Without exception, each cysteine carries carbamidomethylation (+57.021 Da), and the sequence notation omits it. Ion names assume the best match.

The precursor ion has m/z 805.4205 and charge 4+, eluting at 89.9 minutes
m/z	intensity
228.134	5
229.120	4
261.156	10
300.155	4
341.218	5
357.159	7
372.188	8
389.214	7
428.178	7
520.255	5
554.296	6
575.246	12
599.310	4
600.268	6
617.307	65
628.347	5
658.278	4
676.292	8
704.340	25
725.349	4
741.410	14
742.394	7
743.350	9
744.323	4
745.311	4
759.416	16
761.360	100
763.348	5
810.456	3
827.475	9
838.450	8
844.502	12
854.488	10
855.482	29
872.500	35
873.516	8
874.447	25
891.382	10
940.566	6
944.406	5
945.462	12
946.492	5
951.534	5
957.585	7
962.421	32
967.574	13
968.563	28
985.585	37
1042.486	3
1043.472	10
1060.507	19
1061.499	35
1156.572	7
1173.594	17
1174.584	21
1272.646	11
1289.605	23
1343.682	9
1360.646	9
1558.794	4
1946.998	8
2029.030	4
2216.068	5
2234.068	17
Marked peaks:
261.156,y2 +NK
389.214,y3 +Q
520.255,y4 +M
617.307,y5 +P
704.340,y6 +S
761.360,y7 +G
874.447,y8 +L
1060.507,y10 +DA
1173.594,y11 +L
1558.794,y15
2234.068,y21
759.416,b6
872.500,b7 +L
985.585,b8 +I
1946.998,b17
372.188,y3-NH3
743.350,y7-H2O
1156.572,y11-NH3
2216.068,y21-H2O
628.347,b5-NH3
741.410,b6-H2O
742.394,b6-NH3
854.488,b7-H2O
967.574,b8-H2O
968.563,b8-NH3
2029.030,b18-NH3
844.502,a7
957.585,a8
228.134,IN internal
229.120,LD internal
300.155,LDA internal
341.218,INL internal
357.159,PMQ internal
428.178,PSEN internal
575.246,PSENF internal
676.292,PSENFT internal
Suggested sequence: QKQFINLIPSENFTSQAVLDALGSPMQNK [very high, 99%]
Modified residues: none; Molecular formula: C142H228N38O45S; Calculated monoisotopic mass: 3217.6441 Da; Mass error: +2.7 ppm; Explained intensity: 66%; Cleavages seen: 14 of 28; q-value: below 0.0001; Protein match: Serine hydroxymethyltransferase (SMACR_07643, A0A8S8ZYD5); Observed mass: 3217.653 Da; Order not fixed by the main ion series: Q1-N6, P9-T14, S15-A17, D20-A21, N28-K29

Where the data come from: The sample analysed here came from Sordaria macrospora. Sample conditions: strain: R19027 (wild type); genotype: wild type; genome: PRJNA391581; material: mycelium; time: 7 days; medium: BMM liquid medium; method: trypsin digestion, pH 8. Digestion was done with trypsin.